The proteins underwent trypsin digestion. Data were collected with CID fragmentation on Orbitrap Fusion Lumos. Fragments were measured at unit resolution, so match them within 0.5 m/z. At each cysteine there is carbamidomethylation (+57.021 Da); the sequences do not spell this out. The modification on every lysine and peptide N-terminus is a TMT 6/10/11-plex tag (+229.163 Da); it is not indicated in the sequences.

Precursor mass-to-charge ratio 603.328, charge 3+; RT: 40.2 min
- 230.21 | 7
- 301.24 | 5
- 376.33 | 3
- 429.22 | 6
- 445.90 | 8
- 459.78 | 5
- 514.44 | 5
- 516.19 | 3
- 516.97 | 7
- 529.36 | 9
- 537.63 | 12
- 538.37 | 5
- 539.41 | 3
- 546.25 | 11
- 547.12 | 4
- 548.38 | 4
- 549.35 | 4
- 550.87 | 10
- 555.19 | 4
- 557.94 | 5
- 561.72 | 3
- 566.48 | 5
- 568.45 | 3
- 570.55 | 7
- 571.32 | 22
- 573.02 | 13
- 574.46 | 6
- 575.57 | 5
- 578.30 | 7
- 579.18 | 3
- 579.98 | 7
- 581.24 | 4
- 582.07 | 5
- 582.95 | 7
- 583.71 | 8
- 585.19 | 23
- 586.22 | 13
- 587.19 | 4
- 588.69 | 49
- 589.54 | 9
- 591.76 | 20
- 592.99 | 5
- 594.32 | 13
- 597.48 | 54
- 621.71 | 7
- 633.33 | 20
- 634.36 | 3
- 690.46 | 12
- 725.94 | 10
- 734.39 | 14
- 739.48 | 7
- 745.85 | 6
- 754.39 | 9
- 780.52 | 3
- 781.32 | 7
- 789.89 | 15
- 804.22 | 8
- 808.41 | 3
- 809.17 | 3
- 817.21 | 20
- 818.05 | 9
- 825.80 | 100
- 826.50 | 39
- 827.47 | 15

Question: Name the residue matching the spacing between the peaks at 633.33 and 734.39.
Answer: Here the gap is 101.06, a match for threonine (T) with its residue mass of 101.05.

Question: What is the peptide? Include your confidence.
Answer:
#1 AQHSQHRTPCK (0.99)

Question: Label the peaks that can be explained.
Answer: b(1) 301.24; y(1) 376.33; b(2) 429.22; y(5)²⁺ 445.90; y(6)²⁺ 514.44; b(7)²⁺ 537.63; y(7)²⁺ 578.30; b(8)²⁺ 588.69; prec-H2O³⁺ 597.48; y(3) 633.33; y(3) 13C 634.36; y(9)²⁺ 690.46; y(4) 734.39; y(10)²⁺ 754.39; b(5) 781.32